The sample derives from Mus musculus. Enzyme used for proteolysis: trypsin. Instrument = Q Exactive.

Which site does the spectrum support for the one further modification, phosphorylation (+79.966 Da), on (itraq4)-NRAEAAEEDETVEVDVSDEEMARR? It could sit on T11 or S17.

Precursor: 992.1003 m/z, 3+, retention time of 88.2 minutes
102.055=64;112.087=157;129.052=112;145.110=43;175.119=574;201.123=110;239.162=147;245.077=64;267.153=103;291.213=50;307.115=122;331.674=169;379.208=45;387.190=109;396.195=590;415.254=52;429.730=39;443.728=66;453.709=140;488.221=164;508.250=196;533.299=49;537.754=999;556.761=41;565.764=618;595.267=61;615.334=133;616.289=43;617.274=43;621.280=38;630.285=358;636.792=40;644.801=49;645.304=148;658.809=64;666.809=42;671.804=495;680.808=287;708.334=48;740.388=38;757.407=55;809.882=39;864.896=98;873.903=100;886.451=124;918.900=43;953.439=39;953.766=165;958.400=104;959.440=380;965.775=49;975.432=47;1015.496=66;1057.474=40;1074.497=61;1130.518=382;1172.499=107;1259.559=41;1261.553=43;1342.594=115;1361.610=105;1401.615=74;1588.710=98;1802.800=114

Looking at b11++ at 680.808 and b13 at 1588.710, the match is with S17, not with T11. The modified site is S17, giving (itraq4)-NRAEAAEEDETVEVDVS(ph)DEEMARR.

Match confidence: 99%
Peaks accounted for:
- 175.119: y1
- 533.299: y4
- 267.153: y4++
- 331.674: y5++
- 396.195: y6++
- 453.709: y7++
- 415.254: b2
- 615.334: b4
- 757.407: b6
- 379.208: b6++
- 886.451: b7
- 443.728: b7++
- 1015.496: b8
- 508.250: b8++
- 1130.518: b9
- 565.764: b9++
- 1259.559: b10
- 630.285: b10++
- 680.808: b11++
- 1588.710: b13
- 387.190: y6-H2O++
- 975.432: y8-H3PO4
- 488.221: y8-H3PO4++
- 1074.497: y9-H3PO4
- 537.754: y9-H3PO4++
- 595.267: y10-H3PO4++
- 644.801: y11-H3PO4++
- 873.903: y15-H3PO4++
- 740.388: b6-NH3
- 556.761: b9-H2O++
- 621.280: b10-H2O++
- 1342.594: b11-H2O
- 671.804: b11-H2O++
- 959.440: precursor-H3PO4+++
- 201.123: internal-TV
- 245.077: internal-ED
- 102.055: immonium E
- 112.087: immonium R-NH3
- 145.110: intact tag